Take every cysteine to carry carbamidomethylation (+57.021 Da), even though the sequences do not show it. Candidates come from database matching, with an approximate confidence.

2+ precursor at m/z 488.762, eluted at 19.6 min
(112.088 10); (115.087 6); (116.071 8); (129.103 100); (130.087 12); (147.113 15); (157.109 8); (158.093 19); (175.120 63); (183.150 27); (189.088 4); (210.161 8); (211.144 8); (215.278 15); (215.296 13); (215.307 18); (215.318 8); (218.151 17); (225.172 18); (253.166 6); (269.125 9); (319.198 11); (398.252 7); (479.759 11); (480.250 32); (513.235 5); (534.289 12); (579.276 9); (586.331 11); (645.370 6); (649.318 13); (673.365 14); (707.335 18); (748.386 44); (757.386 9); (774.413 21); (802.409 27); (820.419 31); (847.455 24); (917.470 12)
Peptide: RLQSTSER, probability 0.99
Modifications: none; Theoretical neutral mass: 975.5098 Da; Intensity explained: 41%; Bond coverage: 6 of 7; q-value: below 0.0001; Source protein: ATP-dependent zinc metalloprotease YME1L1 (YME1L1, Q96TA2); Location: 217-224; Order not fixed by the main ion series: S4-T5
Peak assignments: immonium R-NH3 (112.09) | y1-H2O (157.11) | y1-NH3 (158.09) | y1 (175.12) | b2-NH3 (253.17) | b3 (398.25) | prec-H2O^2 (479.76) | prec-NH3^2 (480.25) | y5 (579.28) | b5 (586.33) | a6 (645.37) | b6 (673.37) | y6 (707.34) | a7 (774.41) | b7 (802.41) | y7 (820.42)
Probably co-isolated: KVVDNTTAK, charge 2, m/z 488.28; its peaks: y1 (147.11) | y2 (218.15) | y3 (319.20) | y5 (534.29) | y6 (649.32) | y7 (748.39) | y8 (847.46)

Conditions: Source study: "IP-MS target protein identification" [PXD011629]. The sample: material: SDS-PAGE gel band of immunoprecipitate; treatment: immunoprecipitation with monoclonal antibody; extract: antibody pull-down, in-gel digest. Proteolytic enzyme: trypsin. The data were collected using HCD fragmentation.